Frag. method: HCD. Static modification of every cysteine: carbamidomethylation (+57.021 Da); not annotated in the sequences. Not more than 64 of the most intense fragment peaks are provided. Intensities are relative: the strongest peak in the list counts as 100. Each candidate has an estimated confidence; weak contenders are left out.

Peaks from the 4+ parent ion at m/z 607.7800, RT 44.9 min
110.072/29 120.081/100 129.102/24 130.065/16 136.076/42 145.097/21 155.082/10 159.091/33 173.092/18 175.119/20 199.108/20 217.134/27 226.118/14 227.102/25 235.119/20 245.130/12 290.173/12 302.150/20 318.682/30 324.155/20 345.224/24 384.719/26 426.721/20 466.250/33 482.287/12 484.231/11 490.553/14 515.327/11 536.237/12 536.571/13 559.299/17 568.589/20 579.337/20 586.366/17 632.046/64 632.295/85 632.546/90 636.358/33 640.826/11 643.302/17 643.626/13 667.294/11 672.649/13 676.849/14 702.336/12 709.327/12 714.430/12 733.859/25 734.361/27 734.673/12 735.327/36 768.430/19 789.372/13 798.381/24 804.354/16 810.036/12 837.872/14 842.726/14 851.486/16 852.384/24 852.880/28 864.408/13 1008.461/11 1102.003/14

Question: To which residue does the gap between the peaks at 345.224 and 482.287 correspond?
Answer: They sit 137.063 apart, and that matches histidine (H) (residue mass 137.059).

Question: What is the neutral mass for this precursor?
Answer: (m/z − 1.00728) × 4 = 2427.091 Da.

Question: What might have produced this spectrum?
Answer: PEWAQLPHHDSYDSEGPHGLR, probability 99%

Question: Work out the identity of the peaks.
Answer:
ion	m/z
y1	175.12
y3	345.22
y4	482.29
y5	579.34
y5++	290.17
y6	636.36
y6++	318.68
y8++	426.72
y9++	484.23
y13++	735.33
y13+++	490.55
y14+++	536.24
y15++	852.38
y15+++	568.59
y18++	1008.46
y18+++	672.65
y19+++	734.67
b2	227.10
a2	199.11
prec+++	810.04
immonium H	110.07
immonium Y	136.08
immonium W	159.09
y14+++ 13C	536.57
y15++ 13C	852.88

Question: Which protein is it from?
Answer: Gamma-glutamylaminecyclotransferase (GGACT, Q9BVM4), residues 126 to 146.

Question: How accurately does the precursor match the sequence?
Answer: Computed m/z 607.7821, giving -3.4 ppm error.

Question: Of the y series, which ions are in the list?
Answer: y1, y3, y4, y5, y6, y8, y9, y13, y14, y15, y18 and y19.